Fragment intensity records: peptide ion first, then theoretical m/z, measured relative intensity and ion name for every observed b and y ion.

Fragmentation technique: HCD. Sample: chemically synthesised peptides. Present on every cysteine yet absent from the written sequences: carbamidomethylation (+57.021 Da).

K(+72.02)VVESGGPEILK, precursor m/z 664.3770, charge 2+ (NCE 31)
147.113 20 y1+
260.197 13 y2+
300.192 68 b2+
357.213 1 y7++
373.281 5 y3+
399.260 23 b3+
413.719 1 b8++
478.240 3 b9++
528.303 9 b4+
591.324 1 b11++
599.376 6 y5+
656.398 6 y6+
672.356 1 b6+
713.419 20 y7+
729.378 4 b7+
800.451 38 y8+
929.494 50 y9+
955.473 4 b9+
1028.562 100 y10+
1068.557 2 b10+
1127.631 10 y11+
1181.641 1 b11+

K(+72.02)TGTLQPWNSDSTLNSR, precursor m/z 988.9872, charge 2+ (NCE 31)
175.119 11 y1+
262.151 11 y2+
302.171 39 b2+
359.193 20 b3+
376.194 10 y3+
440.212 1 y8++
460.240 29 b4+
489.278 7 y4+
497.233 1 y9++
573.324 17 b5+
590.326 18 y5+
638.799 3 y11++
677.358 31 y6+
694.328 21 b12++
701.383 20 b6+
759.371 4 y13++
792.385 6 y7+
798.436 1 b7+
879.417 15 y8+
984.515 2 b8+
993.460 18 y9+
1179.539 8 y10+
1276.592 100 y11+
1387.649 17 b12+
1404.650 14 y12+
1517.734 5 y13+
1618.782 1 y14+
1675.803 1 y15+

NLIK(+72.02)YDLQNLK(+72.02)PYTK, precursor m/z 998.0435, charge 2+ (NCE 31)
147.113 6 y1+
228.134 58 b2+
248.160 14 y2+
341.218 51 b3+
411.224 11 y3+
508.277 100 y4+
541.334 19 b4+
644.351 1 b10++
704.398 1 b5+
708.393 12 y5+
819.425 3 b6+
821.477 8 y6+
874.467 1 b13++
935.520 8 y7+
1060.567 1 b8+
1063.578 1 y8+
1174.610 2 b9+
1176.662 5 y9+
1287.694 11 b10+
1291.689 12 y10+
1454.753 6 y11+
1654.869 14 y12+

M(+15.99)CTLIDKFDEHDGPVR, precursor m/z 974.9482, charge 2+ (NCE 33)
175.119 70 y1+
274.187 9 y2+
428.262 100 y4+
543.289 14 y5+
680.347 12 y6+
809.390 27 y7+
924.417 22 y8+
1071.485 21 y9+
1199.580 30 y10+
1314.607 52 y11+
1427.691 27 y12+
1540.775 12 y13+
1641.823 13 y14+

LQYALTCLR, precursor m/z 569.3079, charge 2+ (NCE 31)
175.119 24 y1+
242.150 60 b2+
275.144 4 y4++
288.203 5 y2+
331.686 1 y5++
405.213 8 b3+
448.234 8 y3+
448.737 1 y7++
476.250 1 b4+
549.281 21 y4+
589.334 2 b5+
662.365 24 y5+
690.382 3 b6+
733.403 45 y6+
850.413 1 b7+
896.466 100 y7+
1024.524 1 y8+

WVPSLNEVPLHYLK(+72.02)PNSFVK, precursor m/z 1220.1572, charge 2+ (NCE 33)
147.113 20 y1+
246.181 16 y2+
286.155 15 b2+
480.282 11 y4+
691.377 100 y6+
891.493 37 y7+
1004.578 13 y8+
1167.641 34 y9+
1304.700 23 y10+
1514.837 46 y12+

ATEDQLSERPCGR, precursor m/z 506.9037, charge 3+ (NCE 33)
173.092 14 b2+
175.119 22 y1+
232.140 6 y2+
245.116 2 y4++
323.166 10 y5++
387.687 4 y6++
431.203 24 y7++
487.745 19 y8++
489.224 13 y4+
551.775 58 y9++
609.288 75 y10++
673.810 100 y11++
724.333 23 y12++

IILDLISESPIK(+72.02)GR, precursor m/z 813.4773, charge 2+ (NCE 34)
175.119 13 y1+
227.175 40 b2+
232.140 9 y2+
340.259 5 b3+
432.257 4 y3+
455.286 45 b4+
545.341 1 y4+
568.370 12 b5+
642.393 21 y5+
681.455 1 b6+
729.425 38 y6+
858.468 21 y7+
945.500 100 y8+
1058.584 56 y9+
1171.668 17 y10+
1286.695 27 y11+
1399.779 23 y12+
1512.863 1 y13+

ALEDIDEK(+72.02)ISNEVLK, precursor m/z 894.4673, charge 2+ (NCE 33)
147.113 59 y1+
185.128 97 b2+
260.197 33 y2+
314.171 14 b3+
359.265 27 y3+
429.198 70 b4+
542.282 14 b5+
602.351 16 y5+
689.383 100 y6+
802.467 66 y7+
1002.583 35 y8+
1131.626 42 y9+
1246.652 89 y10+
1474.764 24 y12+
1603.806 18 y13+

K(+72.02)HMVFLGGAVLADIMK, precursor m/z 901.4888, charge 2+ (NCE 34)
147.113 15 y1+
278.153 18 y2+
338.182 100 b2+
391.237 7 y3+
469.223 49 b3+
471.747 4 b8++
506.264 8 y4+
507.265 7 b9++
556.800 1 b10++
568.291 16 b4+
577.301 12 y5+
690.385 10 y6+
715.360 9 b5+
789.454 2 y7+
828.436 8 b15++
828.444 8 b6+
885.465 3 b7+
917.512 4 y9+
942.487 5 b8+
974.534 15 y10+
1013.524 17 b9+
1087.618 8 y11+
1112.592 14 b10+
1225.676 3 b11+
1234.686 13 y12+
1333.755 8 y13+
1411.740 8 b13+
1464.795 12 y14+

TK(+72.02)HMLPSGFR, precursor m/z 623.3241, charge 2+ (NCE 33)
175.119 56 y1+
302.171 15 b2+
379.209 3 y3+
439.230 42 b3+
466.241 4 y4+
472.742 58 y8++
563.294 78 y5+
570.270 13 b4+
676.378 61 y6+
683.354 10 b5+
807.418 87 y7+
944.477 100 y8+

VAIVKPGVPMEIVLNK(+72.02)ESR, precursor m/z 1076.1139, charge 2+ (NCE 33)
171.113 29 b2+
175.119 18 y1+
262.151 4 y2+
284.197 100 b3+
383.265 9 b4+
608.413 6 b6+
884.985 5 y15++
917.505 5 y7+
1030.589 4 y8+
1387.725 38 y11+
1640.868 58 y14+